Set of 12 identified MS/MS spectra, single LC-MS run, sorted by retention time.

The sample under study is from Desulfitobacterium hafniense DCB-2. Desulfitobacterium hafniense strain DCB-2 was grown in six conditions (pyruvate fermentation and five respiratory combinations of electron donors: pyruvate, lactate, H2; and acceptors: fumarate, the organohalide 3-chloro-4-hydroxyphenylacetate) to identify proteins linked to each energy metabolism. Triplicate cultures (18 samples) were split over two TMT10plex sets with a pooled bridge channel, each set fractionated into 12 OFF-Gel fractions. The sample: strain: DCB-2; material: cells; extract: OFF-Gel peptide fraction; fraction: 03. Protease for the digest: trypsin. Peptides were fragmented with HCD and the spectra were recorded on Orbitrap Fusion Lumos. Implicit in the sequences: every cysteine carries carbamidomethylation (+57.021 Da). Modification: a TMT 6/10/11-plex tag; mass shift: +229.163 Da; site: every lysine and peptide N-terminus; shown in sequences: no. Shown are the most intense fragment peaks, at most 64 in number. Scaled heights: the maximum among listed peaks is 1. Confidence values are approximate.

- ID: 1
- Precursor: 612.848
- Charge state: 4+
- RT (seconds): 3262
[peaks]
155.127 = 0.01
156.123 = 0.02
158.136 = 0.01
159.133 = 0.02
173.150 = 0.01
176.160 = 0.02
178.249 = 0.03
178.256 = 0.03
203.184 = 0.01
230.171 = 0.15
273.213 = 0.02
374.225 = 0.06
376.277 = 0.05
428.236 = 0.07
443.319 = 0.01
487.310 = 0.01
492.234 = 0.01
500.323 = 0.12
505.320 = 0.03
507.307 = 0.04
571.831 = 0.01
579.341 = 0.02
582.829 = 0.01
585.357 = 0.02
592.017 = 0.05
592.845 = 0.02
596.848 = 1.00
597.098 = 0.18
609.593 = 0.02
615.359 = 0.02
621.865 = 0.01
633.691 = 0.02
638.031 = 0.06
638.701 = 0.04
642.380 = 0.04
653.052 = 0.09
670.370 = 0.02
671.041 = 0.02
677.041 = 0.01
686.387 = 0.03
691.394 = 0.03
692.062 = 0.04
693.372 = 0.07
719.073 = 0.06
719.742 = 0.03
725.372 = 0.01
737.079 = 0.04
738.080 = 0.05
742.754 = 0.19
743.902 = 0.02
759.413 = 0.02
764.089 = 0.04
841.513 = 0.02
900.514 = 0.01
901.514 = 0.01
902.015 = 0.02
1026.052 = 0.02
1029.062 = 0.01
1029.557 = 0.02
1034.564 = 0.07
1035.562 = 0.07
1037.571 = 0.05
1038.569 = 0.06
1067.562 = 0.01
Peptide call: M[Oxidation]DIKDEQDKHEK (prob. 0.90)
Protein's organism: Desulfitobacterium hafniense
Peak identities: 230.171 (tag ion), 376.277 (y1), 428.236 (b2-CH4SO), 487.310 (y2-H2O), 492.234 (b2), 500.323 (y4(2+)), 505.320 (y2), 596.848 (precursor-CH4SO(4+)), 597.098 (precursor-CH4SO(4+) iso1), 615.359 (y9(3+)), 621.865 (y6(2+)), 642.380 (y3), 653.052 (y10(3+)), 686.387 (y7(2+)), 691.394 (y11(3+)), 725.372 (b8(2+)), 743.902 (y8(2+))

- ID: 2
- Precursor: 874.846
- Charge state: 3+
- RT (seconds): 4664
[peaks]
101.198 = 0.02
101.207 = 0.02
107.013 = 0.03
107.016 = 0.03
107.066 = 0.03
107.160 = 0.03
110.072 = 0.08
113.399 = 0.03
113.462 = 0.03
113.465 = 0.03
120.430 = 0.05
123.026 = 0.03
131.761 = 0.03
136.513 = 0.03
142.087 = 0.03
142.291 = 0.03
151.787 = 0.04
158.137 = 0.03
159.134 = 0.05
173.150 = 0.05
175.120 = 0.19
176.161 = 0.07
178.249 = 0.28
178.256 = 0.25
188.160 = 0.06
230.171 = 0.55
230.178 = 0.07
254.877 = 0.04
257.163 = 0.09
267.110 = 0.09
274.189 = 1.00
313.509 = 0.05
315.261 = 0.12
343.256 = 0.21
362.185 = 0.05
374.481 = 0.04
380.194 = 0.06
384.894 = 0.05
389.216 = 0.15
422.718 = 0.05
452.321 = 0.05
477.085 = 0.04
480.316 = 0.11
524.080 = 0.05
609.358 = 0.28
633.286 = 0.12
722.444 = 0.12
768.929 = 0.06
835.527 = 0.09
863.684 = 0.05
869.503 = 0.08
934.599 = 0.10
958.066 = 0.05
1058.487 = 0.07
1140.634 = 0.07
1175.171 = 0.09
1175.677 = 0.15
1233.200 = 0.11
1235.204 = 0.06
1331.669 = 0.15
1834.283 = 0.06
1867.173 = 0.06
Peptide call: LHELLVKPEKDEDDVR (prob. 0.99)
Protein's organism: Desulfitobacterium hafniense
Peak identities: 110.072 (immonium H), 175.120 (y1), 230.171 (tag ion), 257.163 (y2-NH3), 267.110 (internal HE), 274.189 (y2), 315.261 (a1), 343.256 (b1), 362.185 (internal HEL-H2O), 380.194 (internal HEL), 389.216 (y3), 452.321 (a2), 480.316 (b2), 609.358 (b3), 633.286 (y5), 722.444 (b4), 835.527 (b5), 934.599 (b6), 1140.634 (y15(2+)), 1175.171 (b14(2+)), 1175.677 (b14(2+) iso1), 1331.669 (y9)

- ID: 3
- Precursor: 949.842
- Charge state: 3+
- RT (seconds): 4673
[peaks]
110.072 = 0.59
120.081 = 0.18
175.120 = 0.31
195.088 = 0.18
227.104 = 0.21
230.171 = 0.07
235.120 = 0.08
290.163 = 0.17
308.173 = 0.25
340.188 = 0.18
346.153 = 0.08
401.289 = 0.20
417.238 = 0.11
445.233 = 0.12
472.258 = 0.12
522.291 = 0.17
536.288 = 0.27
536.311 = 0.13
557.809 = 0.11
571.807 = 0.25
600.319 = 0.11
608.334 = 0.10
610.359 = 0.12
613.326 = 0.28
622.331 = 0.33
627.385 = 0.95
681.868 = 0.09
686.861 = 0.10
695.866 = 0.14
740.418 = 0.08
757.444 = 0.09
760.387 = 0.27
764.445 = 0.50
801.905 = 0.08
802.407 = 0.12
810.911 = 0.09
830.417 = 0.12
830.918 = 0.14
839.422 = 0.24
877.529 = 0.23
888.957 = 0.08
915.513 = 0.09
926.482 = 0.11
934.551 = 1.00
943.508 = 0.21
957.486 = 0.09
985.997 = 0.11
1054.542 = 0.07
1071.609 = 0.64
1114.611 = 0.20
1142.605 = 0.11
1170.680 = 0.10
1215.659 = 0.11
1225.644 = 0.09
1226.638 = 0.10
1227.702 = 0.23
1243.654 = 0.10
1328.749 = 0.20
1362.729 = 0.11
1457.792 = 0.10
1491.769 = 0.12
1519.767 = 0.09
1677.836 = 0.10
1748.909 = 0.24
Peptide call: IREEGEQATFETGVHGLHPEIIR (prob. 0.99)
Protein's organism: Desulfitobacterium hafniense
Peak identities: 110.072 (immonium H), 120.081 (immonium F), 175.120 (y1), 195.088 (internal HG), 227.104 (internal PE), 230.171 (tag ion), 235.120 (internal HP), 308.173 (internal HGL), 340.188 (internal PEI), 401.289 (y3), 445.233 (internal HGLH), 472.258 (b6(2+)), 536.288 (b7(2+)), 536.311 (y9(2+)), 571.807 (b8(2+)), 610.359 (y5-NH3), 613.326 (b9-H2O(2+)), 622.331 (b9(2+)), 627.385 (y5), 686.861 (b10-H2O(2+)), 695.866 (b10(2+)), 740.418 (b4-NH3), 757.444 (b4), 760.387 (b11(2+)), 764.445 (y6), 801.905 (b12-H2O(2+)), 802.407 (b12-H2O(2+) iso1), 810.911 (b12(2+)), 830.417 (b13-H2O(2+)), 830.918 (b13-H2O(2+) iso1), 839.422 (b13(2+)), 877.529 (y7), 888.957 (b14(2+)), 915.513 (a6), 926.482 (b6-NH3), 934.551 (y8), 943.508 (b6), 957.486 (b15(2+)), 985.997 (b16(2+)), 1054.542 (b7-NH3), 1071.609 (y9), 1114.611 (a8), 1142.605 (b8), 1170.680 (y10), 1215.659 (a9), 1225.644 (b9-H2O), 1226.638 (b9-NH3), 1227.702 (y11), 1243.654 (b9), 1328.749 (y12), 1457.792 (y13), 1491.769 (a11), 1519.767 (b11), 1677.836 (b13)

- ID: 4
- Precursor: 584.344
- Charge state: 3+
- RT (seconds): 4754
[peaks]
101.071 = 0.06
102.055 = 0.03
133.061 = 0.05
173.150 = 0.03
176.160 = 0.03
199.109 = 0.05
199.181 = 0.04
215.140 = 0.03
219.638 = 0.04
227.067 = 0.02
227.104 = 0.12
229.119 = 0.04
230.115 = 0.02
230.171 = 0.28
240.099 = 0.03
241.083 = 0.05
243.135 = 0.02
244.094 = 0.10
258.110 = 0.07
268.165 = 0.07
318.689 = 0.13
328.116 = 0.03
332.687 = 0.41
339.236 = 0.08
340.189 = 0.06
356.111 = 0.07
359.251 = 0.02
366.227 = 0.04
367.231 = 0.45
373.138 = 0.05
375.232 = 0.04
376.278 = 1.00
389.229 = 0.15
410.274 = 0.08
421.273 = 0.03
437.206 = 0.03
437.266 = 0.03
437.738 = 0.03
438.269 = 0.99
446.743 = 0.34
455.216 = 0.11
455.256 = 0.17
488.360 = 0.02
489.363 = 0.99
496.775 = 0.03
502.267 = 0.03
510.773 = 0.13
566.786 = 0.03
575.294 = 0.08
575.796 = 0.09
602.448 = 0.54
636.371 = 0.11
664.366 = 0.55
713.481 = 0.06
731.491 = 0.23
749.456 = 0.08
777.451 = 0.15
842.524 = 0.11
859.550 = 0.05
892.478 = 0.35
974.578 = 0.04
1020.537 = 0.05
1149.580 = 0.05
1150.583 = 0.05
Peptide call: HAPELDQELIK (prob. 0.99)
Protein's organism: Desulfitobacterium hafniense
Peak identities: 101.071 (immonium Q), 102.055 (immonium E), 199.109 (internal PE-CO), 215.140 (internal EL-CO), 219.638 (b2(2+)), 227.104 (internal PE), 229.119 (internal LD), 230.115 (internal QE-CO), 230.171 (tag ion), 240.099 (internal QE-H2O), 243.135 (internal EL), 244.094 (internal DQ), 258.110 (internal QE), 268.165 (b3(2+)), 332.687 (b4(2+)), 339.236 (a1), 340.189 (internal PEL), 359.251 (y1-NH3), 367.231 (b1), 373.138 (internal DQE), 376.278 (y1), 389.229 (b5(2+)), 410.274 (a2), 421.273 (y5-H2O(2+)), 437.738 (b6-H2O(2+)), 438.269 (b2), 446.743 (b6(2+)), 455.216 (internal PELD), 489.363 (y2), 510.773 (b7(2+)), 566.786 (b8-NH3(2+)), 575.294 (b8(2+)), 575.796 (b8(2+) iso1), 602.448 (y3), 636.371 (a4), 664.366 (b4), 713.481 (y4-H2O), 731.491 (y4), 749.456 (a5), 777.451 (b5), 842.524 (y5-NH3), 859.550 (y5), 892.478 (b6), 974.578 (y6), 1020.537 (b7), 1149.580 (b8), 1150.583 (b8 iso1)

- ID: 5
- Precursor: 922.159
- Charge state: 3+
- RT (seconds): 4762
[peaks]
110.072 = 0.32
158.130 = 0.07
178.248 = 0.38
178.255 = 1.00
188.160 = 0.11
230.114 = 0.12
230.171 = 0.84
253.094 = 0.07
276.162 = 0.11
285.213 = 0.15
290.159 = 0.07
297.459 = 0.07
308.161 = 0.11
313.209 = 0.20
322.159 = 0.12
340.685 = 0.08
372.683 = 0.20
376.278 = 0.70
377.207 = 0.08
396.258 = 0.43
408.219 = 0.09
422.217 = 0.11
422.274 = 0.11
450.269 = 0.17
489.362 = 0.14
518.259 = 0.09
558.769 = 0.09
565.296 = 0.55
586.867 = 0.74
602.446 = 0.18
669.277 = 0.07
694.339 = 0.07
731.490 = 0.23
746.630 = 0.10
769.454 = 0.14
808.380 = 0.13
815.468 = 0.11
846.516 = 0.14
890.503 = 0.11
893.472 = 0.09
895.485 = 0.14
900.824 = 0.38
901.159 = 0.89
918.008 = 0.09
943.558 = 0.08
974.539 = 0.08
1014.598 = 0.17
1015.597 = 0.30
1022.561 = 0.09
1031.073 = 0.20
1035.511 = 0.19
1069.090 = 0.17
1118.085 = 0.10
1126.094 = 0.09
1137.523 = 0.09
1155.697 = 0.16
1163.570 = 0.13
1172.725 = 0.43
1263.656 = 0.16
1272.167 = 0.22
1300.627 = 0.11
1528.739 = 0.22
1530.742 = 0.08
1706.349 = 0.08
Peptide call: M[Oxidation]HDENLNQHIDGLRDELIK (prob. 0.99)
Protein's organism: Desulfitobacterium hafniense
Peak identities: 110.072 (immonium H), 230.171 (tag ion), 376.278 (y1), 377.207 (b1), 450.269 (b2-CH4SO), 489.362 (y2), 565.296 (b3-CH4SO), 586.867 (y8(2+)), 602.446 (y3), 694.339 (b4-CH4SO), 731.490 (y4), 769.454 (y11(2+)), 808.380 (b5-CH4SO), 846.516 (y5), 890.503 (y13(2+)), 900.824 (precursor-CH4SO(3+)), 901.159 (precursor-CH4SO(3+) iso1), 1035.511 (b7-CH4SO), 1126.094 (y17(2+)), 1155.697 (y8-NH3), 1163.570 (b8-CH4SO), 1172.725 (y8), 1300.627 (b9-CH4SO), 1528.739 (b11-CH4SO)

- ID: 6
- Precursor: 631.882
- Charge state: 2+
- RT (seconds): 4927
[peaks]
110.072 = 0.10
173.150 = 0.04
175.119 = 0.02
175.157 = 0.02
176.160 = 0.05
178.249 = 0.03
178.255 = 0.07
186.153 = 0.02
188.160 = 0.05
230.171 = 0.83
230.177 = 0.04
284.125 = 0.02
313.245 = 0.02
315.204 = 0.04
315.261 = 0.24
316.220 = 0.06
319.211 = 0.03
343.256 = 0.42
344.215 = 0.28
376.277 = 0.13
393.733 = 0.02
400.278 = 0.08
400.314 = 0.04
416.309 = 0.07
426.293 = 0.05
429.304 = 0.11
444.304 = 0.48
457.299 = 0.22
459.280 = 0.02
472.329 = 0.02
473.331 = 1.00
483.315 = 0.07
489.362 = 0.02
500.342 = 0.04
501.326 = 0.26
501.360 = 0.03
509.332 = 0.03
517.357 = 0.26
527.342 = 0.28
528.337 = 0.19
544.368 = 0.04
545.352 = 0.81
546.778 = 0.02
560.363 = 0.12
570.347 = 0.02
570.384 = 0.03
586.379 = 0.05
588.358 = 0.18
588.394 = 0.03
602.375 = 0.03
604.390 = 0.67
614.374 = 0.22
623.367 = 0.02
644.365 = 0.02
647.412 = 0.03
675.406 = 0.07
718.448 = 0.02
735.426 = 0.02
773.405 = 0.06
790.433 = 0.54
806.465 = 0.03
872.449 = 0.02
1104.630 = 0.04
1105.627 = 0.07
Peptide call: NLAFDPK (prob. 0.99)
Protein's organism: Desulfitobacterium hafniense
Peak identities: 230.171 (tag ion), 316.220 (a1), 344.215 (b1), 376.277 (y1), 429.304 (a2), 457.299 (b2), 473.331 (y2), 500.342 (a3), 528.337 (b3), 570.347 (y3-H2O), 588.358 (y3), 623.367 (precursor-NH3(2+)), 647.412 (a4), 675.406 (b4), 735.426 (y4), 773.405 (b5-NH3), 790.433 (b5), 806.465 (y5)

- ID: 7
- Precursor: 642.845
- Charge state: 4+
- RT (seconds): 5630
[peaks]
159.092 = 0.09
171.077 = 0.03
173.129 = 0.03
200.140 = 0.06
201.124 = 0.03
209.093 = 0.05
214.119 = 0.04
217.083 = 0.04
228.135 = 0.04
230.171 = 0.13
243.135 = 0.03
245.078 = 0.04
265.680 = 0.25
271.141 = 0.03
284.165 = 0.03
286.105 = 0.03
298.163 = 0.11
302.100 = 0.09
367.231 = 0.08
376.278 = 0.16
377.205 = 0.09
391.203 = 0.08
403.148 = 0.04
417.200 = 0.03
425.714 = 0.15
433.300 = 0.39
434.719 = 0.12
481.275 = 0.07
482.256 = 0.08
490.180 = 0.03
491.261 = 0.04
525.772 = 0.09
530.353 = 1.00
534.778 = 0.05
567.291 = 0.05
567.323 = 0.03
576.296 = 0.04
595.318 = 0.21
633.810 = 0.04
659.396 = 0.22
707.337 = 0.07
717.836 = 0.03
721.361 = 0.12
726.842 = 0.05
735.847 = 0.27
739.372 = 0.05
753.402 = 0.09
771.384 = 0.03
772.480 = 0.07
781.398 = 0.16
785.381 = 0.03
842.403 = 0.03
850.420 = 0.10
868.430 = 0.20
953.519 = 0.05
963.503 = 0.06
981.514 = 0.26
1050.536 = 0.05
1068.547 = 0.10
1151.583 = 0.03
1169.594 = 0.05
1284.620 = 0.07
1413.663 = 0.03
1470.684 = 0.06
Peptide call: HNNWSLSTDEGVNLLEPGK (prob. 0.99)
Protein's organism: Desulfitobacterium hafniense
Peak identities: 159.092 (immonium W), 173.129 (internal SL-CO), 200.140 (internal NL-CO), 201.124 (internal SL), 214.119 (internal VN), 217.083 (internal TD), 228.135 (internal NL), 230.171 (tag ion), 243.135 (internal LE), 245.078 (internal DE), 265.680 (y3(2+)), 271.141 (internal GVN), 298.163 (b3(2+)), 302.100 (internal DEG), 367.231 (b1), 376.278 (y1), 391.203 (b4(2+)), 403.148 (internal TDEG), 417.200 (internal LSTD), 425.714 (b5-H2O(2+)), 433.300 (y2), 434.719 (b5(2+)), 481.275 (b2), 482.256 (b6-H2O(2+)), 491.261 (b6(2+)), 525.772 (b7-H2O(2+)), 530.353 (y3), 534.778 (b7(2+)), 567.323 (a3), 576.296 (b8-H2O(2+)), 595.318 (b3), 633.810 (b9-H2O(2+)), 659.396 (y4), 707.337 (b10(2+)), 726.842 (b11-H2O(2+)), 735.847 (b11(2+)), 753.402 (a4), 772.480 (y5), 781.398 (b4), 785.381 (b12(2+)), 842.403 (b13(2+)), 850.420 (b5-H2O), 868.430 (b5), 953.519 (a6), 963.503 (b6-H2O), 981.514 (b6), 1050.536 (b7-H2O), 1068.547 (b7), 1151.583 (b8-H2O), 1169.594 (b8), 1284.620 (b9), 1413.663 (b10), 1470.684 (b11)

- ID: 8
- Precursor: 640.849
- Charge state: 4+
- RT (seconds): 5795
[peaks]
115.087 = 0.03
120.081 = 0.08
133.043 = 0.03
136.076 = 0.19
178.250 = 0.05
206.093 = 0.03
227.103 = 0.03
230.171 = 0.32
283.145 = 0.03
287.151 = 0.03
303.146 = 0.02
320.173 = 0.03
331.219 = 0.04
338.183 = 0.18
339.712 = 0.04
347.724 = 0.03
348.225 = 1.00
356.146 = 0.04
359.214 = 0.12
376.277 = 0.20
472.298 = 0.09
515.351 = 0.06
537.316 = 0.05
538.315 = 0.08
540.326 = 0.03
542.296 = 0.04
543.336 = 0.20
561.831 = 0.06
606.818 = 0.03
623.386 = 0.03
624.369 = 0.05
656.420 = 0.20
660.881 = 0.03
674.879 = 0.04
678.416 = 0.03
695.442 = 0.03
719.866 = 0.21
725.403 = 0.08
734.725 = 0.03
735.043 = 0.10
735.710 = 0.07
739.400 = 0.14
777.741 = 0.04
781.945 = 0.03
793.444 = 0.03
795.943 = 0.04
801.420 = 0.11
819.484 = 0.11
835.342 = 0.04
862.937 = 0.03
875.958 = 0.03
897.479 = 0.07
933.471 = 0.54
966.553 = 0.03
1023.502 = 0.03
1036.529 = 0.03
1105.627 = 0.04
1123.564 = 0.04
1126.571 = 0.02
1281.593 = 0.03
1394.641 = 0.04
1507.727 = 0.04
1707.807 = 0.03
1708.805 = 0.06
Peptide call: EIALYFRPEELCDYRK (prob. 0.99)
Protein's organism: Desulfitobacterium hafniense
Peak identities: 120.081 (immonium F), 133.043 (immonium C(cam)), 136.076 (immonium Y), 227.103 (internal PE), 230.171 (tag ion), 320.173 (internal YR), 331.219 (a1), 339.712 (y3-NH3(2+)), 348.225 (y3(2+)), 356.146 (internal PEE), 359.214 (b1), 376.277 (y1), 472.298 (b2), 515.351 (y2-NH3), 542.296 (y6(2+)), 543.336 (b3), 561.831 (b7(2+)), 606.818 (y7(2+)), 656.420 (b4), 674.879 (b9(2+)), 678.416 (y3-NH3), 695.442 (y3), 719.866 (y9(2+)), 734.725 (y15(3+)), 739.400 (b10(2+)), 793.444 (y4-NH3), 795.943 (b11(2+)), 819.484 (b5), 862.937 (y11-NH3(2+)), 875.958 (b12(2+)), 933.471 (b13(2+)), 966.553 (b6), 1036.529 (y14-NH3(2+)), 1105.627 (b7-NH3)

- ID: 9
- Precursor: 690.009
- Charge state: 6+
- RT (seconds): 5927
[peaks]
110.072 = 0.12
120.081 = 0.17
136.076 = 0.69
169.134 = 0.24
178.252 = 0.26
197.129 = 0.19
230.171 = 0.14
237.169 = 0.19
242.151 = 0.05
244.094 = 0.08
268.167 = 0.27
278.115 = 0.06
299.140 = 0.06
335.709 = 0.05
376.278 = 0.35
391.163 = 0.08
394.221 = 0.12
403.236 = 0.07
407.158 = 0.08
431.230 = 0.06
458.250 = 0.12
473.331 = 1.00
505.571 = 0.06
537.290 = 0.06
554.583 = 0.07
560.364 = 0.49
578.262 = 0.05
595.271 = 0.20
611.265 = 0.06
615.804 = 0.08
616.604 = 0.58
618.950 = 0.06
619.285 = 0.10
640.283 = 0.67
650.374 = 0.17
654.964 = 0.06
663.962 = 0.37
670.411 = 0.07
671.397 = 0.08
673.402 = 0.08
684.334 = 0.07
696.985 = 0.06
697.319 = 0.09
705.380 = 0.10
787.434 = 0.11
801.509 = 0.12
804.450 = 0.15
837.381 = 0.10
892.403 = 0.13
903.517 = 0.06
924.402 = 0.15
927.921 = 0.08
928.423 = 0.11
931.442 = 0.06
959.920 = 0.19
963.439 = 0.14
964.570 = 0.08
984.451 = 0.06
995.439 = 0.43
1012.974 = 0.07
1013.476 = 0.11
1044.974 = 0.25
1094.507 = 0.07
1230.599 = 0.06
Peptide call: SGYLHQAEDHM[Oxidation]M[Oxidation]ADAAVVPVAYYNEFYLQSPK (prob. 0.99)
Protein's organism: Desulfitobacterium hafniense
Peak identities: 110.072 (immonium H), 120.081 (immonium F), 136.076 (immonium Y), 169.134 (internal VP-CO), 197.129 (internal VP), 230.171 (tag ion), 237.169 (y2(2+)), 242.151 (internal LQ), 244.094 (internal NE), 268.167 (internal PVA), 278.115 (internal YN), 335.709 (y4-H2O(2+)), 376.278 (y1), 391.163 (internal NEF), 394.221 (b5(2+)), 407.158 (internal YNE), 431.230 (internal PVAY), 458.250 (b6(2+)), 473.331 (y2), 505.571 (b11(3+)), 537.290 (b3), 554.583 (b12(3+)), 560.364 (y3), 578.262 (b13(3+)), 615.804 (b9(2+)), 616.604 (b14(3+)), 640.283 (b15(3+)), 650.374 (b4), 663.962 (b16(3+)), 670.411 (y4-H2O), 671.397 (y4-NH3), 684.334 (b10(2+)), 696.985 (b17(3+)), 697.319 (b17(3+) iso1), 787.434 (b5), 801.509 (y5), 924.402 (b14(2+)), 959.920 (b15(2+)), 964.570 (y6), 995.439 (b16(2+)), 1044.974 (b17(2+)), 1094.507 (b18(2+)), 1230.599 (b9)

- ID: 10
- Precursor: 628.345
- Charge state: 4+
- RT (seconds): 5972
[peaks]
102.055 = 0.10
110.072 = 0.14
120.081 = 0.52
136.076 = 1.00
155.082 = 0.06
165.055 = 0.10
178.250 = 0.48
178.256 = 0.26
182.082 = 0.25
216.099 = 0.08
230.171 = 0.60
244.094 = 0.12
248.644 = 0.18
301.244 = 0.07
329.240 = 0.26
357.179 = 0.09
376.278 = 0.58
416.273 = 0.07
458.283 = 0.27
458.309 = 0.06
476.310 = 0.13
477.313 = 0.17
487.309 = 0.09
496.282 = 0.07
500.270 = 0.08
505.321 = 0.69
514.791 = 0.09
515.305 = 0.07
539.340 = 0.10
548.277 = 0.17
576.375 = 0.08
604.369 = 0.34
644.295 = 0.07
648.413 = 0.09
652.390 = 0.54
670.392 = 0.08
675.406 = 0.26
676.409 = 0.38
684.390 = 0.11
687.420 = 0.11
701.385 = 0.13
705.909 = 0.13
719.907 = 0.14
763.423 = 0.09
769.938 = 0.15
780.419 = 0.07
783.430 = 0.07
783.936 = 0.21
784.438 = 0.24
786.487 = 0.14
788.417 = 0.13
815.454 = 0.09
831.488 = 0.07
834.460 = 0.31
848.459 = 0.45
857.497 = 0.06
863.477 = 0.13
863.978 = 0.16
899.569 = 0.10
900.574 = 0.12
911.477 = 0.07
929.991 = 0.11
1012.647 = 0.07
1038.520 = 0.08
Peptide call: IDWGSVNRPIAQEYFEK (prob. 0.99)
Protein's organism: Desulfitobacterium hafniense
Peak identities: 102.055 (immonium E), 120.081 (immonium F), 136.076 (immonium Y), 230.171 (tag ion), 376.278 (y1), 458.283 (b2), 487.309 (y2-H2O), 505.321 (y2), 652.390 (y3), 684.390 (b10(2+)), 701.385 (b4), 719.907 (b11(2+)), 783.936 (b12(2+)), 784.438 (b12(2+) iso1), 788.417 (b5), 815.454 (y4), 848.459 (b13(2+)), 929.991 (b14(2+))

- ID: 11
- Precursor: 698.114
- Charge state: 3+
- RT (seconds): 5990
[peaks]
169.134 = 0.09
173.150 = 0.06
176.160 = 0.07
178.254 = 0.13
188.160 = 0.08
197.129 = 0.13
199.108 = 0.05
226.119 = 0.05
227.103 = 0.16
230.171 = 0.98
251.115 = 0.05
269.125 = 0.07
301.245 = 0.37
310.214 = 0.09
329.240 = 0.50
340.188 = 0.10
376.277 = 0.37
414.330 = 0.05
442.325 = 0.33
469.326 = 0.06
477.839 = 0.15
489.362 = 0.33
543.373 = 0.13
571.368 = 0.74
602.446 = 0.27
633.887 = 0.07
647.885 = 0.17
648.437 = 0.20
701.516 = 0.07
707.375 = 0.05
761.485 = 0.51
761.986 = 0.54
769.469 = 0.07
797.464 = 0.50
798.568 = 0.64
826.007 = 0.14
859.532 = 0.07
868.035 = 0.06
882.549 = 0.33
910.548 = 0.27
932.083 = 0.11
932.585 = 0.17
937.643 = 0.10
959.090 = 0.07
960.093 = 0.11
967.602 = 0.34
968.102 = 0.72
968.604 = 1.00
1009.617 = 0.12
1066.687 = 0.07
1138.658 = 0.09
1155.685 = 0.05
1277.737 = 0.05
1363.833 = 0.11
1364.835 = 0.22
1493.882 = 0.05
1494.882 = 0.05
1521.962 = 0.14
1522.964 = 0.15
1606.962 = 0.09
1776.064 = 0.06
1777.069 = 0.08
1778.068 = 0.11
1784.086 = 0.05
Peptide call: VLEPELVERPVIIK (prob. 0.99)
Protein's organism: Desulfitobacterium hafniense
Peak identities: 169.134 (internal PV-CO), 197.129 (internal PV), 199.108 (internal EP-CO), 227.103 (internal EP), 230.171 (tag ion), 301.245 (a1), 310.214 (internal PVI), 329.240 (b1), 340.188 (internal LEP), 376.277 (y1), 414.330 (a2), 442.325 (b2), 469.326 (y6-NH3(2+)), 477.839 (y6(2+)), 489.362 (y2), 543.373 (a3), 571.368 (b3), 602.446 (y3), 647.885 (b9(2+)), 648.437 (y9(2+)), 701.516 (y4), 761.485 (y11(2+)), 761.986 (y11(2+) iso1), 769.469 (a5), 797.464 (b5), 798.568 (y5), 826.007 (y12(2+)), 882.549 (y13(2+)), 910.548 (b6), 937.643 (y6-NH3), 1009.617 (b7), 1066.687 (y7-NH3), 1138.658 (b8), 1277.737 (b9-NH3), 1521.962 (y11), 1522.964 (y11 iso1)

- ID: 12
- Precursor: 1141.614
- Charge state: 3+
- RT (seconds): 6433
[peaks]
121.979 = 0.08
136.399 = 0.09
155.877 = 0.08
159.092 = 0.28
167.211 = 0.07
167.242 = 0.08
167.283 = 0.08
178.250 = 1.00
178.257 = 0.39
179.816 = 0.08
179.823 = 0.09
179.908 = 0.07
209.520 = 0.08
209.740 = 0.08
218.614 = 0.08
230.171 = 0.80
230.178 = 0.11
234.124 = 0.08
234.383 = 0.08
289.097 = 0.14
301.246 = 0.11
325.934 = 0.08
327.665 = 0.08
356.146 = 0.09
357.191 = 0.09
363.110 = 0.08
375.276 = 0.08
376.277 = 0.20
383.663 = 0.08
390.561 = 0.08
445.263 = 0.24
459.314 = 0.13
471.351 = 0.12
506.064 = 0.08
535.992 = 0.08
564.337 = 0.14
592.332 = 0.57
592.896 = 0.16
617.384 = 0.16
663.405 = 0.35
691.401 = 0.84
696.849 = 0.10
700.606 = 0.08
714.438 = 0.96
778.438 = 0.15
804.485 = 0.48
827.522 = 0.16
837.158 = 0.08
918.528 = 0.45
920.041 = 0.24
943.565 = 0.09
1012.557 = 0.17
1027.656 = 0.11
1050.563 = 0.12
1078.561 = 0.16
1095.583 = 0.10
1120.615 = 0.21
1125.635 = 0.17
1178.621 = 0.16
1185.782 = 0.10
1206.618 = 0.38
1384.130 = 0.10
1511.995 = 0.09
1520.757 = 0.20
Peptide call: GGTFVLNCQWQPEELADKLPASM[Oxidation]K (prob. 0.90)
Protein's organism: Desulfitobacterium hafniense
Peak identities: 159.092 (immonium W), 230.171 (tag ion), 356.146 (internal PEE), 376.277 (y1), 445.263 (b3), 459.314 (y2-CH4SO), 564.337 (a4), 592.332 (b4), 617.384 (y4-CH4SO), 663.405 (a5), 691.401 (b5), 714.438 (y5-CH4SO), 778.438 (y5), 804.485 (b6), 827.522 (y6-CH4SO), 918.528 (b7), 1050.563 (a8), 1078.561 (b8), 1178.621 (a9), 1206.618 (b9), 1520.757 (b11)